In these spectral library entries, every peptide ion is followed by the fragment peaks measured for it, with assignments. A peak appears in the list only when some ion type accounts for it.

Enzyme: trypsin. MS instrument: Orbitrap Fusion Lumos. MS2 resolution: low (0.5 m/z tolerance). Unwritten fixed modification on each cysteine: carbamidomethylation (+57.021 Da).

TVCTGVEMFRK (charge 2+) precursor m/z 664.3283
173.22(0.21) a2
201.21(0.11) b2
361.26(0.06) b3
555.55(0.11) y9-H2O++
564.40(0.50) y9++ or y4-NH3
581.40(0.10) y4
613.78(0.05) y10++
655.12(0.08) prec-H2O++
710.42(0.22) y5
809.52(0.11) y6
866.52(0.47) y7
949.58(0.04) y8-H2O
967.59(0.49) y8
1110.51(0.07) y9-NH3
1127.58(1.00) y9
Match confidence: almost certain